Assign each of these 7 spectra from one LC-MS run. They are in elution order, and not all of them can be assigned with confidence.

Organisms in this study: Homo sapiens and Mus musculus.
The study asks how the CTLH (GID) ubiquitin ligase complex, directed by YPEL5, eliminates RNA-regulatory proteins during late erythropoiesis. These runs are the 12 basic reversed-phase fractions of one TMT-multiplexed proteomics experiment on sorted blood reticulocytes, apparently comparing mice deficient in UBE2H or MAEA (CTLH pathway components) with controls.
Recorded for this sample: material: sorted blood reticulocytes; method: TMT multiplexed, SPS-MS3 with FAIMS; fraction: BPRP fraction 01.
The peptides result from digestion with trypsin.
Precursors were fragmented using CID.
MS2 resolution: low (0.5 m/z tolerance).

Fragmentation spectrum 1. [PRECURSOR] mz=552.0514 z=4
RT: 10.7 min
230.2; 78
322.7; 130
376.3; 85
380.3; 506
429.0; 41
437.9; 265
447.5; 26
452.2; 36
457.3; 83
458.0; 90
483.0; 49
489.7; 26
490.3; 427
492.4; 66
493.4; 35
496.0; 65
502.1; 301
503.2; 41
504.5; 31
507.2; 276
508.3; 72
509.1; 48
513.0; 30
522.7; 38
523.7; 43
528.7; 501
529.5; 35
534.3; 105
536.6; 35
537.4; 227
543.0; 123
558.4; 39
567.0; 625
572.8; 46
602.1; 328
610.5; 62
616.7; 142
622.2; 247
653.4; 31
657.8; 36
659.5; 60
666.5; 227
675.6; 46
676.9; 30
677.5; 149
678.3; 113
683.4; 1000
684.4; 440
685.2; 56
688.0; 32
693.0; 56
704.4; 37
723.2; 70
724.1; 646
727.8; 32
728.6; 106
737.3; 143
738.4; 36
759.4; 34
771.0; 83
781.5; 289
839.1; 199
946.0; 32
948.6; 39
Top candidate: (+229.16)-K(+229.16)K(+229.16)EEEDDDMK(+229.16) with a sodium ion in place of a proton (+21.982 Da) (unlocalised) (strong, 90%)
Fragment assignments:
| m/z | ion |
|---|---|
| 322.7 | y3^2 |
| 376.3 | y1 |
| 380.3 | y4^2 |
| 437.9 | y5^2 |
| 490.3 | y2-NH3 |
| 502.1 | y6^2 |
| 507.2 | y2 |
| 508.3 | y2 13C |
| 537.4 | b3^2 |
| 567.0 | y7^2 |
| 602.1 | b4^2 |
| 622.2 | y8-H2O^2 |
| 666.5 | b5^2 |
| 724.1 | b6^2 |
| 759.4 | y4 |
| 781.5 | b7^2 |

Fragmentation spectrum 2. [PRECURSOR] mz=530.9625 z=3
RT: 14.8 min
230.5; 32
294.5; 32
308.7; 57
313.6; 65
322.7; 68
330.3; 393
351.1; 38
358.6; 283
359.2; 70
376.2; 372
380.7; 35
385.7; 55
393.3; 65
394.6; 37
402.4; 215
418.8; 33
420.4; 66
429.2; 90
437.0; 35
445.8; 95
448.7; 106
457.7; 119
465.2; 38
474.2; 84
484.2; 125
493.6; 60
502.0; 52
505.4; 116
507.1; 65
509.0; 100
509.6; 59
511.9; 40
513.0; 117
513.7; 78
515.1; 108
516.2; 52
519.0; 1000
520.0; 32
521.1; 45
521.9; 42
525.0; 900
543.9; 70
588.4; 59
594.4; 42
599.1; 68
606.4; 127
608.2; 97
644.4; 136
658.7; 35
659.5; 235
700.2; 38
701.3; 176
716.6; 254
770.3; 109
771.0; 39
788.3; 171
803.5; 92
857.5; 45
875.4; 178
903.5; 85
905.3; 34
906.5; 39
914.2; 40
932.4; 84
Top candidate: (+229.16)-LATEGSSGAT(-18.01)EK(+229.16) (moderate, 75%); alternatively (+229.16)-LATEGSS(-18.01)GATEK(+229.16) (very weak, 5%)
Too few site-determining ions to place the modification firmly.
Fragment assignments for the leading candidate:
| m/z | ion |
|---|---|
| 330.3 | y4^2 |
| 358.6 | y5^2 |
| 376.2 | y1 |
| 402.4 | y6^2 |
| 429.2 | b7-H2O^2 |
| 445.8 | y7^2 |
| 457.7 | b8-H2O^2 |
| 474.2 | y8^2 |
| 505.4 | y2 |
| 525.0 | p-H2O^3 |
| 543.9 | b10^2 |
| 588.4 | y3 |
| 608.2 | b11^2 |
| 644.4 | b4 |
| 659.5 | y4 |
| 701.3 | b5 |
| 716.6 | y5 |
| 770.3 | b6-H2O |
| 788.3 | b6 |
| 803.5 | y6 |
| 857.5 | b7-H2O |
| 875.4 | b7 |
| 932.4 | b8 |

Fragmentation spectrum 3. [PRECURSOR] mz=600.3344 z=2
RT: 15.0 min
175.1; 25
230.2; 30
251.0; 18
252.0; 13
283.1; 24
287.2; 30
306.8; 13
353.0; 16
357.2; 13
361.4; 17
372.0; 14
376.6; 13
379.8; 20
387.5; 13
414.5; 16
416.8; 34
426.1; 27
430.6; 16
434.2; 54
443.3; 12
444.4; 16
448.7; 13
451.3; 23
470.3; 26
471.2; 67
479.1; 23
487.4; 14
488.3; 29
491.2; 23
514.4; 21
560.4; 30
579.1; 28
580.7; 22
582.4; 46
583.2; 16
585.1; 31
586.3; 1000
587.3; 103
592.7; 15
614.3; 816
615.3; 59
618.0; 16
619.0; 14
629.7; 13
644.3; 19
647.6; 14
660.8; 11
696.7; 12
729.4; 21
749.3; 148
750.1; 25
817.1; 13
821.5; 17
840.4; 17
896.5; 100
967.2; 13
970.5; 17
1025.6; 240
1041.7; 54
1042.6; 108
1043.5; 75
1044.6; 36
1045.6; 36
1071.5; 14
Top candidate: K(+229.16)IDYFER (moderate, 70%)
Fragment assignments:
| m/z | ion |
|---|---|
| 175.1 | y1 |
| 287.2 | y2-NH3 |
| 434.2 | y3-NH3 |
| 451.3 | y3 |
| 471.2 | b2 |
| 586.3 | b3 |
| 587.3 | b3 13C |
| 614.3 | y4 |
| 615.3 | y4 13C |
| 729.4 | y5 |
| 749.3 | b4 |
| 896.5 | b5 |
| 1025.6 | b6 |

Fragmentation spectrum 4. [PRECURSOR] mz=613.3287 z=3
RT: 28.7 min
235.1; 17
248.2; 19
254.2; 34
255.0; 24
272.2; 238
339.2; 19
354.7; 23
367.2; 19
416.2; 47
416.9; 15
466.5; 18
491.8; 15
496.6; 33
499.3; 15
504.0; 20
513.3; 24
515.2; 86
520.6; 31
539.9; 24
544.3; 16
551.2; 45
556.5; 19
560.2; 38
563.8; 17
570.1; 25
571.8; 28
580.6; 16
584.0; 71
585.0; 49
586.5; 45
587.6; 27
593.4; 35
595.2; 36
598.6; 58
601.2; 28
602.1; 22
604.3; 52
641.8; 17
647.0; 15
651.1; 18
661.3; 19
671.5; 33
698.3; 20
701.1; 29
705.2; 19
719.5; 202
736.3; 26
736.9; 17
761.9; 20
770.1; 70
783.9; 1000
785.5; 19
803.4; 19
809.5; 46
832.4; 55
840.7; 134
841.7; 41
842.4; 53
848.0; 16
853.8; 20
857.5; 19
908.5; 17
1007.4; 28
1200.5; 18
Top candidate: (+229.16)-HEVILADIASHEPR with a sodium ion in place of a proton (+21.982 Da) (unlocalised) (strong, 90%)
Fragment assignments:
| m/z | ion |
|---|---|
| 254.2 | y2-H2O |
| 272.2 | y2 |
| 354.7 | b4^2 |
| 515.2 | b7^2 |
| 571.8 | b8^2 |
| 595.2 | b3 |
| 719.5 | b11^2 |
| 783.9 | b12^2 |
| 809.5 | y7 |
| 832.4 | b13^2 |

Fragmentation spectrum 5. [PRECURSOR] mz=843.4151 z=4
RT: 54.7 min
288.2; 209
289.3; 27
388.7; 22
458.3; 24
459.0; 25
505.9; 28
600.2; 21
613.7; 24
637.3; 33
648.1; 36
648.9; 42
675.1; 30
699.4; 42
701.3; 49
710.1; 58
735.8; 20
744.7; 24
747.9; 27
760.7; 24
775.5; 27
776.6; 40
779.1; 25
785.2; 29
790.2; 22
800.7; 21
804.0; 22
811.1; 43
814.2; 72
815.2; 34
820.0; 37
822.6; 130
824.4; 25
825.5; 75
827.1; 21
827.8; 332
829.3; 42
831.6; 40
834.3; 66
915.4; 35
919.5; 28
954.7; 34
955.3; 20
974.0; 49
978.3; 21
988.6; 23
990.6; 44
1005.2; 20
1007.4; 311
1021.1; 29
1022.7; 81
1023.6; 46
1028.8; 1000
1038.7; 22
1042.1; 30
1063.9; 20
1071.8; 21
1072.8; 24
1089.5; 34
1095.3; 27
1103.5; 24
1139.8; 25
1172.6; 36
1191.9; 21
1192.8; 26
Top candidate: (+229.16)-QNQVDTLTDM(+15.99)AAHFEEIGHPDSGDIRAR picked at isotope +2 (very weak, 25%)
Fragment assignments:
| m/z | ion |
|---|---|
| 600.2 | b3 |
| 699.4 | b4 |
| 776.6 | y14^2 |
| 827.8 | b20^3 |
| 915.4 | b6 |
| 974.0 | b15^2 |
| 1028.8 | b7 |
| 1038.7 | b16^2 |

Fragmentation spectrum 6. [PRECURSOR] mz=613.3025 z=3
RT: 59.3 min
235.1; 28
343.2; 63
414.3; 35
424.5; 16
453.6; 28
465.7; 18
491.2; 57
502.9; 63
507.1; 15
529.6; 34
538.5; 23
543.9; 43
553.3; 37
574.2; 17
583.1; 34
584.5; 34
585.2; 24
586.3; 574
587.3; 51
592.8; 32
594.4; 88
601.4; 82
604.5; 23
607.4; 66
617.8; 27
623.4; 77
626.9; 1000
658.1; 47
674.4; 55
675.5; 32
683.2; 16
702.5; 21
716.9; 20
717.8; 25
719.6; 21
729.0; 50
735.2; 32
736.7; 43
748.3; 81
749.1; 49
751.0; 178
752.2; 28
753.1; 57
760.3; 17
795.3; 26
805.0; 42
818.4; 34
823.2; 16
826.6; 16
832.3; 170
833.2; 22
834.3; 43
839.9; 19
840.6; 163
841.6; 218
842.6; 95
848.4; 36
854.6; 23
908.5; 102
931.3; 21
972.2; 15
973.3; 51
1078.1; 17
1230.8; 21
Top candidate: (+229.16)-IAGDYVSEEVWYR with a sodium ion in place of a proton (+21.982 Da) (unlocalised) (strong, 90%)
Fragment assignments:
| m/z | ion |
|---|---|
| 343.2 | b1 |
| 414.3 | b2 |
| 543.9 | b8^2 |
| 586.3 | b4 |
| 587.3 | b4 13C |
| 623.4 | y4 |
| 626.9 | y9^2 |
| 748.3 | y12^2 |
| 751.0 | b11^2 |
| 832.3 | b12^2 |
| 848.4 | b6 |

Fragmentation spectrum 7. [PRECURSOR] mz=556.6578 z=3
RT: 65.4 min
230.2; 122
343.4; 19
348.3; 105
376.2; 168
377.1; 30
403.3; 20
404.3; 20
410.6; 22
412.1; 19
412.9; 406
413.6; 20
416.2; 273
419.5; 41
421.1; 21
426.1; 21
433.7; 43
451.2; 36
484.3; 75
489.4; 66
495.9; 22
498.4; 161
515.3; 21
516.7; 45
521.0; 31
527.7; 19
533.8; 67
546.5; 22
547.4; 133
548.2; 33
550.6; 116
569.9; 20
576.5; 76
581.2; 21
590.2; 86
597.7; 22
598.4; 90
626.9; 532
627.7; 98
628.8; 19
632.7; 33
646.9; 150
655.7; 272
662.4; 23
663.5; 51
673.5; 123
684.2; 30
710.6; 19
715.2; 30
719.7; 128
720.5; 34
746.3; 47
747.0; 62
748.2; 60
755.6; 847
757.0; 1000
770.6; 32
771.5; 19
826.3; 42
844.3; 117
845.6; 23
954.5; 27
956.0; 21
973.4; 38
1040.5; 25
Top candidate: (+229.16)-ADVLSEEAILK(+229.16) with a sodium ion in place of a proton (+21.982 Da); the site is not settled (strong, 90%)
Fragment assignments:
| m/z | ion |
|---|---|
| 376.2 | y1 |
| 377.1 | y1 13C |
| 412.9 | y5^2 |
| 416.2 | b2 |
| 489.4 | y2 |
| 498.4 | b7^2 |
| 515.3 | b3 |
| 521.0 | y7^2 |
| 533.8 | b8^2 |
| 550.6 | p-H2O^3 |
| 590.2 | b9^2 |
| 626.9 | y9^2 |
| 646.9 | b10^2 |
| 673.5 | y4 |
| 844.3 | b6 |
| 1040.5 | y7 |